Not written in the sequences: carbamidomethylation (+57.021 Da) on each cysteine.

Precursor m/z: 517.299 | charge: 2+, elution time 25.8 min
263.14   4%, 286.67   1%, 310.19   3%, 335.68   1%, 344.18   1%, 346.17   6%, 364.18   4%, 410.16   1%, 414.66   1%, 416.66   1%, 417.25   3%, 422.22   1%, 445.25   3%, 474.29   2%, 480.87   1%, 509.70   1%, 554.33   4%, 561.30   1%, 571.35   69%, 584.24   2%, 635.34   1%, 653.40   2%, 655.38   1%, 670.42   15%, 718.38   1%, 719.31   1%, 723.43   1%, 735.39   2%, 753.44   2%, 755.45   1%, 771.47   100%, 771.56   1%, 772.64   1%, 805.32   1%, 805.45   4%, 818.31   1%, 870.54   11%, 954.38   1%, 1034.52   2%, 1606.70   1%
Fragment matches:
y5 571.35
y6 670.42
y7 771.47
y8 870.54
b2 263.14
b3 364.18
y5-NH3 554.33
y6-NH3 653.40
b3-H2O 346.17
b4-H2O 445.25
b6-H2O 655.38
Rank 1: YVTVPIVSR
How sure: 99%
Lower-ranked matches: none found
Modified residues: none | Share of listed intensity explained: 83% | Backbone bonds with an ion: 4 of 8 | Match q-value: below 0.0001 | Protein: Peptidase S1 domain-containing protein (PDIGIT_LOCUS662, A0A9W4U276) | Residues: 165-173 | Order not fixed by the main ion series: P5-R9

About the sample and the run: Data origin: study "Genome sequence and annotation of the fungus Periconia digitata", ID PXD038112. Sample: Periconia digitata. Experimental condition: strain: Y3 (CNCM I-4278); material: mycelium. Enzymatic digestion was performed using trypsin. Instrument used: timsTOF Pro.